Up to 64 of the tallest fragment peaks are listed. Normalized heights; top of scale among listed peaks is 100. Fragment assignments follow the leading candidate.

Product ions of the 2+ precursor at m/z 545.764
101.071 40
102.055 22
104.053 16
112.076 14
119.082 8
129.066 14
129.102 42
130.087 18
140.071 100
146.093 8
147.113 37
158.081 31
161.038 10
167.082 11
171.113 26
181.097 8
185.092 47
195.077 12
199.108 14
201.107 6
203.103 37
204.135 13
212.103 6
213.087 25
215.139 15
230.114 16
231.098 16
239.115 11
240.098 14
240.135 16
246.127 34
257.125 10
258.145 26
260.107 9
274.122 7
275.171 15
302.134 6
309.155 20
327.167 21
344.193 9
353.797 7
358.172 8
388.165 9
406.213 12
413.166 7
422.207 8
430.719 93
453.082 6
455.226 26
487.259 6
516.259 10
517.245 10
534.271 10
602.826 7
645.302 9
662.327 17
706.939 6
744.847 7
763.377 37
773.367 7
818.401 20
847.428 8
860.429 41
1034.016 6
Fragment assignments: 147.113 y1, 275.171 y2, 406.213 y3, 534.271 y4, 662.327 y5, 763.377 y6, 860.429 y7, 430.719 y7(2+), 231.098 b2, 129.102 y1-18, 130.087 y1-17, 258.145 y2-17, 516.259 y4-18, 517.245 y4-17, 645.302 y5-17, 422.207 y7-17(2+), 213.087 b2-18, 102.055 a1, 203.103 a2, 309.155 internal-PTQ-18, 327.167 internal-PTQ, 358.172 internal-TQQ, 388.165 internal-QQM, 455.226 internal-PTQQ, 101.071 immonium Q, 104.053 immonium M
Suggested sequence: ETPTQQMQK (very high)
Mods: none | Calculated mass: 1089.5125 Da | Bonds covered: 7 of 8 | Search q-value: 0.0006 | Protein: Bm6544 (Bm6544, A0A0I9N4S2) | Position in protein: 642-650 | Species: Brugia malayi | Neutral mass: 1089.513 Da

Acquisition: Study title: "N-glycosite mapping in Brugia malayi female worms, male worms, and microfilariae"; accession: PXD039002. The sample was prepared from Brugia malayi. Worm lysis in SDS/DTT, FASP trypsin digestion, optional Fbs1-GYR N-glycopeptide enrichment, PNGase F deglycosylation in 18O water; nanoLC C18 (Aurora 25 cm) 180 min gradient, Q Exactive, top-10 stepped-energy HCD, technical triplicates. Enzyme: trypsin. What were the spectra measured on? Q Exactive.